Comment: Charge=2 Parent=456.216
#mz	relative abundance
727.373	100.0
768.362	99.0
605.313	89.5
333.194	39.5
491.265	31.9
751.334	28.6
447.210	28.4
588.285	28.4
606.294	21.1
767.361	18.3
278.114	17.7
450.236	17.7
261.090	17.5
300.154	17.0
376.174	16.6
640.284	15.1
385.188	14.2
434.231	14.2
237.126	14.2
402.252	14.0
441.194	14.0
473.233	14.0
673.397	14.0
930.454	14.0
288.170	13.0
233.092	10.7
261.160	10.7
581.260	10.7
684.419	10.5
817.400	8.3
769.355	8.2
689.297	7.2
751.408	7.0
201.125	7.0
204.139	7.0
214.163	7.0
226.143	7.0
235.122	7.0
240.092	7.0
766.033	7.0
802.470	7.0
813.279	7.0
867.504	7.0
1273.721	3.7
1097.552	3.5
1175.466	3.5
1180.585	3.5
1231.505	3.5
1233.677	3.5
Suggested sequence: [Acetyl]-TYNGTWK
Assignment confidence: very high, 98%
Modifications: acetylation on the N-terminus
Elemental formula: C42H58N10O13
Calculated monoisotopic mass: 910.4185 Da
Share of listed intensity explained: 45%
Bond coverage: 4 of 6
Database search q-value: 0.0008
Protein match: Fatty acid binding protein 2, intestinal (fabp2, A0A060WI54)
Location: 2-8
Precursor neutral mass: 910.417 Da
Order not shown by the fragments: G4-T5, W6-K7
Marked peaks: 237.126 is y4-H2O^2+ | 278.114 is YN internal | 333.194 is y2 | 376.174 is y6-NH3^2+ | 447.210 is p-H2O^2+ | 491.265 is y4 | 588.285 is y5-NH3 | 605.313 is y5 | 751.334 is y6-NH3 | 768.362 is y6

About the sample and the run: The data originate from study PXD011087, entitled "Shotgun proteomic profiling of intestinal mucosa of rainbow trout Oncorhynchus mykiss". The origin of the sample is Oncorhynchus mykiss. Posterior intestinal mucosa scraped, pooled from 3 fish, lysed in urea/thiourea/CHAPS buffer, FASP digestion with trypsin/Lys-C, iRT peptides spiked; microflow C18 LC on TripleTOF 5600+, information-dependent acquisition (Top-40) for library, SWATH for quantification. Enzyme used for proteolysis: trypsin. Acquisition was done on TripleTOF 5600.